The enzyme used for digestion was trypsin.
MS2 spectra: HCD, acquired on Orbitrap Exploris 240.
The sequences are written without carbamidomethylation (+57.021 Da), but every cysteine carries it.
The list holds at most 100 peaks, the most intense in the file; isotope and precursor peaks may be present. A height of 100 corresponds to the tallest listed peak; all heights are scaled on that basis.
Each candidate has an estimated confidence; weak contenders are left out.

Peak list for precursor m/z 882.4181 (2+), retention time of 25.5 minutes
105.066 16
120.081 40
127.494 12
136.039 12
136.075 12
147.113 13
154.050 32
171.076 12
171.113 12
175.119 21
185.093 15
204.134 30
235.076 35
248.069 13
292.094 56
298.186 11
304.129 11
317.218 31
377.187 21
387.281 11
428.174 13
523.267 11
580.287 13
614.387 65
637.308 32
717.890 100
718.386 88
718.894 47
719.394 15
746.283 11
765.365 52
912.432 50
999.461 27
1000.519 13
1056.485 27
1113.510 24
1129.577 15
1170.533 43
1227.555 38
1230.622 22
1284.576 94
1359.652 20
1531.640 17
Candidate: SM[+15.9949]GLETEEQEPSIIGK
Estimated confidence: high
Elemental formula: C73H122N18O30S | Calculated mass: 1762.8295 Da | Matched intensity: 25% | Bonds covered: 10 of 15 | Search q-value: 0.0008 | Precursor neutral mass: 1762.822 Da | Termini: one end was not made by the enzyme
Fragment ions: y_1 147.113, b_2-CH4SO 171.076, y_2 204.134, b_2 235.076, b_3 292.094, y_3 317.218, y_6 614.387, y_9 1000.519, y_10 1129.577, y_11 1230.622, y_12 1359.652